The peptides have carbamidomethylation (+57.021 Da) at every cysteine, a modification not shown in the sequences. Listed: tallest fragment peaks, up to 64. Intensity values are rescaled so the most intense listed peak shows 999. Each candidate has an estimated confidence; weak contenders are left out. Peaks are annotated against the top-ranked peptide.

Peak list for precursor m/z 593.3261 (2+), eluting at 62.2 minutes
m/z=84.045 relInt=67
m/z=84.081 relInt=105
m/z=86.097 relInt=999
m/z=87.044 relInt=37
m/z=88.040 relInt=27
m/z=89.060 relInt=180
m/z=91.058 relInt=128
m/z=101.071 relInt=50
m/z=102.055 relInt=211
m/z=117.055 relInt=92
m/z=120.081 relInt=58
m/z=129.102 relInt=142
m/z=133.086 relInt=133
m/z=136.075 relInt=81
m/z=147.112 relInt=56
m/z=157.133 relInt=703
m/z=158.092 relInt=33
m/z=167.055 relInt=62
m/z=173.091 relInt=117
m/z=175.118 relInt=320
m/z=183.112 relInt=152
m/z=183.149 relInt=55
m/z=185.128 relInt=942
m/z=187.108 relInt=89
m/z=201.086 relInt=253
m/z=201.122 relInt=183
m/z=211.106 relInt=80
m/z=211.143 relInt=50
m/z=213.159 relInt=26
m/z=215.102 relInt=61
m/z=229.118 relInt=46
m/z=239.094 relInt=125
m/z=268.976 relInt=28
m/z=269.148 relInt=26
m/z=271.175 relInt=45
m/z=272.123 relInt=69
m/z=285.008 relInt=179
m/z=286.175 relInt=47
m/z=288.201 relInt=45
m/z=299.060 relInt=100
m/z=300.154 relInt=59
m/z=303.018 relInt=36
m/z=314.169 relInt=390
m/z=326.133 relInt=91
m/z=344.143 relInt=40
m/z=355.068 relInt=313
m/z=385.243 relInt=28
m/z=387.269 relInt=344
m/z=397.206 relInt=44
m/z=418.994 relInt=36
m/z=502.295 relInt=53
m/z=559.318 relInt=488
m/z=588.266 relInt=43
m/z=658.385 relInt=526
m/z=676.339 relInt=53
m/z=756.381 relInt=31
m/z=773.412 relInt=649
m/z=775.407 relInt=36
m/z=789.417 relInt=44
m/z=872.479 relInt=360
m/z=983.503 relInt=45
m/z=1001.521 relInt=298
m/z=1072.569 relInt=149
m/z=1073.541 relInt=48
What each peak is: Imm-E-H2O (84.05); Imm-L/I (86.10); Imm-D (88.04); Imm-E (102.06); a2 (157.13); y1-NH3 (158.09); internal AE-CO (173.09); y1 (175.12); b2 (185.13); internal VD-CO (187.11); internal AE (201.09); internal EV-CO (201.12); internal EV-H2O (211.11); internal VL (213.16); internal VD (215.10); internal EV (229.12); y2-NH3 (271.18); internal DVG (272.12); a3 (286.18); y2 (288.20); internal AEV (300.15); b3 (314.17); internal EVD-H2O (326.13); internal EVD (344.14); y3 (387.27); y4 (502.30); y5 (559.32); y6 (658.39); y7-NH3 (756.38); y7 (773.41); y8 (872.48); y9-H2O (983.50); y9 (1001.52)
First choice: LAEVDVGDVLR (0.99)
Theoretical neutral mass: 1184.6401 Da | Matched intensity: 74% | Protein match: Pyrophosphate--fructose 6-phosphate 1-phosphotransferase (pfp, A0A0K2GGX4) | Order not fixed by the main ion series: L1-A2

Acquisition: Sampled organism(s): Nitrospira moscoviensis. Sample details: run type: fraction series; strain: M-1; genome: NZ_CP011801.1; material: cells; medium: NOB mineral salts medium with nitrite; setting: membrane bioreactor, steady state; extract: soluble protein fraction, high pH reversed-phase fractionated; fraction: high pH fraction 3. Digestion protease: trypsin. Tandem mass spectra were obtained on Q Exactive.